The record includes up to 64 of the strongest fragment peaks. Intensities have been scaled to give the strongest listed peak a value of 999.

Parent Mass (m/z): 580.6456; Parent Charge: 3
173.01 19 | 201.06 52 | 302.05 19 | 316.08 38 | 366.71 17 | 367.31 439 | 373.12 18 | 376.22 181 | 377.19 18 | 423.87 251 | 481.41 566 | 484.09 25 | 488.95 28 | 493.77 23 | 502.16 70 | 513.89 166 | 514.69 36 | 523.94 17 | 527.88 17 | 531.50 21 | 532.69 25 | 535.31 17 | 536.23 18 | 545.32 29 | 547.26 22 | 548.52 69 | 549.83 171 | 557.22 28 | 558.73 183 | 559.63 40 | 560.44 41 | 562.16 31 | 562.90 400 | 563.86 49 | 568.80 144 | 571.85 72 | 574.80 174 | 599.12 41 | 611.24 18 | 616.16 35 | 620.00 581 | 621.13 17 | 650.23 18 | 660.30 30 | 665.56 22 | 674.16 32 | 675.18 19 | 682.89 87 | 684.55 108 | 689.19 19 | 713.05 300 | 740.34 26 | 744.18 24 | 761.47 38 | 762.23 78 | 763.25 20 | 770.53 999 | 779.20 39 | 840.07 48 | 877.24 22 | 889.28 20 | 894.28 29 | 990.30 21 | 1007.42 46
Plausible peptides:
  AEDGENYDIK(+229.16)K(+229.16) - 0.99
Modifications: a TMT 6/10/11-plex tag on K10 and a TMT 6/10/11-plex tag on K11
Monoisotopic mass: 1738.9143 Da
Mass error: +0.4 ppm
Backbone bonds with an ion: 9 of 10
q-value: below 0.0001
From protein: Tubulin-specific chaperone A (TBCA, O75347)
Taxon: Homo sapiens
Order not shown by the fragments: A1-E2
Assignments: {"201.06": "b2", "316.08": "b3", "367.31": "y2(2+)", "376.22": "y1", "377.19": "y1 iso1", "423.87": "y3(2+)", "481.41": "y4(2+)", "502.16": "b5", "513.89": "y9(3+)", "562.90": "y5(2+)", "574.80": "parent-H2O(3+)", "616.16": "b6", "620.00": "y6(2+)", "682.89": "b10(2+)", "684.55": "y7(2+)", "713.05": "y8(2+)", "770.53": "y9(2+)", "779.20": "b7", "894.28": "b8", "1007.42": "b9"}

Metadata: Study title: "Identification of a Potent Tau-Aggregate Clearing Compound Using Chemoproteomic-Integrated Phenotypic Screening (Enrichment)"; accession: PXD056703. Source organism: Homo sapiens. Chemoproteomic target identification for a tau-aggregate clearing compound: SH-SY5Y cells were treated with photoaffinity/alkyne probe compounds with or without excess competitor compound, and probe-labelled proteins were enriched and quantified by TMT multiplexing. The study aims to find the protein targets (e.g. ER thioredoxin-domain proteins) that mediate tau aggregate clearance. Sample details: strain: SH-SY5Y; material: cell lysate; extract: streptavidin enrichment of probe-labelled proteins. Digestion: trypsin. Setup: Orbitrap Fusion Lumos, CID. Fragment tolerance: 0.5 m/z.